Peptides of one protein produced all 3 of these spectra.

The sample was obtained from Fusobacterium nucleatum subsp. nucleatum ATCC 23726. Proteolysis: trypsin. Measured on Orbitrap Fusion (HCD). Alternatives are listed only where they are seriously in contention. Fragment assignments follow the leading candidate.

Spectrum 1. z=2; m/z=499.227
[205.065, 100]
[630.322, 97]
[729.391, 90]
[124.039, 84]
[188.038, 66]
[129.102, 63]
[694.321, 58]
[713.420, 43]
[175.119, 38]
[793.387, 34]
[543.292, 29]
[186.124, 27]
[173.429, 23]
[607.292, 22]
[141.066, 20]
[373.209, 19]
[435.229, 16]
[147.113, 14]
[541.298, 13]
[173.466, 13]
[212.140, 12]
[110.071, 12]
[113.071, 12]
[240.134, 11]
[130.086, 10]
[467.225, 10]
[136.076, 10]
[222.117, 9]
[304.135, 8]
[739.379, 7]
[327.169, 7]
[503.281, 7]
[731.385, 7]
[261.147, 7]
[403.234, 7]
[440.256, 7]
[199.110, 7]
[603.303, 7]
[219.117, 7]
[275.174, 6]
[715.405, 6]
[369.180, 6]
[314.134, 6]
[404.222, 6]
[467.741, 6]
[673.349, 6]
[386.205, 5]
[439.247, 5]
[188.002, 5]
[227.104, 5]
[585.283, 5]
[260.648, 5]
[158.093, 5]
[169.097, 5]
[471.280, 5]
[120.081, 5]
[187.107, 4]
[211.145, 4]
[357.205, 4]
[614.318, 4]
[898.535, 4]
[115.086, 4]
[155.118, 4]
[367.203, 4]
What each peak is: y1 at 175.12; y3 at 403.23; y5 at 607.29; y6 at 694.32; y7 at 793.39; b2 at 205.07; b3 at 304.14; y1-17 at 158.09; y3-17 at 386.21; y5-64 at 543.29; y6-64 at 630.32; y7-64 at 729.39; b2-64 at 141.07; b3-64 at 240.13; b4-64 at 327.17; parent-64^2+ at 467.23
Match: GM(ox)VSGM(ox)IDR, 0.99

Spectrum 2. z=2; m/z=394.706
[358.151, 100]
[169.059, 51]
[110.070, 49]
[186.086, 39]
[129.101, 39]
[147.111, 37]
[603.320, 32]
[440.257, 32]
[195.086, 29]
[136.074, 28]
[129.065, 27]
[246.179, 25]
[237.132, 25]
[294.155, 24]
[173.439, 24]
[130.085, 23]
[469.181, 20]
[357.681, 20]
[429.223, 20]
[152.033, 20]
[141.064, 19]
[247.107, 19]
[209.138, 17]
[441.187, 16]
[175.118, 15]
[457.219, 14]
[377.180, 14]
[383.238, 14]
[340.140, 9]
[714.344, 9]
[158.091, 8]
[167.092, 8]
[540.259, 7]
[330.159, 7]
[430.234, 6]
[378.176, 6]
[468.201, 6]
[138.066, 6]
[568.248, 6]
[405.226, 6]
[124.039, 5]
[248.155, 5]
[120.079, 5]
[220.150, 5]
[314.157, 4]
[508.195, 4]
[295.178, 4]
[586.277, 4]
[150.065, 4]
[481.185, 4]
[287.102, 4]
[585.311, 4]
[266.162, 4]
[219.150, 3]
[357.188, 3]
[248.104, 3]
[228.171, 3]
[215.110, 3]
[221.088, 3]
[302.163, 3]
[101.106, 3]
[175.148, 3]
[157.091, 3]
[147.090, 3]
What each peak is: y1 at 147.11; y2 at 246.18; y3 at 383.24; y4 at 440.26; y5 at 603.32; y5^2+ at 302.16; b2 at 186.09; y1-18 at 129.10; y1-17 at 130.09; y6-17 at 714.34; y6-17^2+ at 357.68; b2-17 at 169.06; a2 at 158.09; int. GHV at 294.16; int. YGHV at 457.22; imm. K at 101.11; imm. H at 110.07; imm. Y at 136.07
Match: GQYGHVK, 0.98

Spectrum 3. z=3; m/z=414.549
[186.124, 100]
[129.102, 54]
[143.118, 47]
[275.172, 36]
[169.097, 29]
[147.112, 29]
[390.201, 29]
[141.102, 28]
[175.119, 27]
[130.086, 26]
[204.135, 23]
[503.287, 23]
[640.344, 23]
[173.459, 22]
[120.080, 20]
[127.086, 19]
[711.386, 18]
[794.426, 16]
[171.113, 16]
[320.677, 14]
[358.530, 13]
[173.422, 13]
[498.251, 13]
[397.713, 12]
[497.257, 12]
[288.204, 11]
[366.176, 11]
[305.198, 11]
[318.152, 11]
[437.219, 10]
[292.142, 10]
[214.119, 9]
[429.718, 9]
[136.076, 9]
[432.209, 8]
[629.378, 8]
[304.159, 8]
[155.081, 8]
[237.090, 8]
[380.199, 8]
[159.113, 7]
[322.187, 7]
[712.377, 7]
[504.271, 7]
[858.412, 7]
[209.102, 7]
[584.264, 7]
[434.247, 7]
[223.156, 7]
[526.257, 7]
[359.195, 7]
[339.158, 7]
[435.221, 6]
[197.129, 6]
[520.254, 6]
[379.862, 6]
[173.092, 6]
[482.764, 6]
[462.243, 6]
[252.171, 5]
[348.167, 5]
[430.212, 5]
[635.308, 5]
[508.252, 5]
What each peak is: y1 at 147.11; y2 at 204.14; y3 at 275.17; y4 at 390.20; y5 at 503.29; y6 at 640.34; y6^2+ at 320.68; y7 at 711.39; y8 at 858.41; y8^2+ at 429.72; b2 at 214.12; y1-18 at 129.10; y1-17 at 130.09; y8-64^2+ at 397.71; a2 at 186.12; int. GIM(ox) at 318.15; int. AHI at 322.19; int. HID at 366.18; int. AHID at 437.22
Match: NVGIM(ox)AHIDAGK, 0.99

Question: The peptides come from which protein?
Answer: Elongation factor G (fusA, Q8R602).

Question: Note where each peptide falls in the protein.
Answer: NVGIMAHIDAGK (12-23), GQYGHVK (506-512), GMVSGMIDR (629-637).

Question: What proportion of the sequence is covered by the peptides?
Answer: Residues covered: 28; residues in the protein: 693; coverage: 4%.